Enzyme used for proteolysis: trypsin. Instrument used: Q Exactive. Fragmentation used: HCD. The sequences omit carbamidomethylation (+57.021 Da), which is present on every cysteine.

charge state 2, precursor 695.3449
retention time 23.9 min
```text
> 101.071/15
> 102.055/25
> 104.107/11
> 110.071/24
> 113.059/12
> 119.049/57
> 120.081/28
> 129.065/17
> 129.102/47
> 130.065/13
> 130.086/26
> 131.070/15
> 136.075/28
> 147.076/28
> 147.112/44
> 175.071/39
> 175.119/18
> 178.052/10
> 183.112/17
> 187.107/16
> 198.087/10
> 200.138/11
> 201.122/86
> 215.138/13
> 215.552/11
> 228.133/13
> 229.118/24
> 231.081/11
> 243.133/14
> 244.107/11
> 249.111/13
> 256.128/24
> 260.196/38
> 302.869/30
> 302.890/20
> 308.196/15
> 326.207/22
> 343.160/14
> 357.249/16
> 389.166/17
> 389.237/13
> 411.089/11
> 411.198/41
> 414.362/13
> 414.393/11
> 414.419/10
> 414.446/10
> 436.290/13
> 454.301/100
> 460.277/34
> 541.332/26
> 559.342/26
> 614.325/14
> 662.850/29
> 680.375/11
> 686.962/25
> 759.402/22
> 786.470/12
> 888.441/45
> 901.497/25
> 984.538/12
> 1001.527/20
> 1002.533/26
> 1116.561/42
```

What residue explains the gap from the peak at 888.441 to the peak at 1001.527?
The match is leucine or isoleucine (L/I): gap 113.086, residue mass 113.084.

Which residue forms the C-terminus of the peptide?
Residue: lysine (K).

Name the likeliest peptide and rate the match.
  SSVDLEW(diox)SPPLK (confidence 0.90)

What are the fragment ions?
y_1 +K 147.11
y_2 +L 260.20
y_3 +P 357.25
y_4 +P 454.30
y_5 +S 541.33
y_6 +W(diox) 759.40
y_7 +E 888.44
y_8 +L 1001.53
y_9 +D 1116.56
b_2 +SS 175.07
b_4 +VD 389.17
y_1-H2O 129.10
y_1-NH3 130.09
y_4-H2O 436.29
b_3-H2O 256.13
a_2 147.08
internal PPL 308.20
imm(E) 102.06

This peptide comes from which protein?
Titin (Ttn, A2ASS6), residues 18224 to 18235.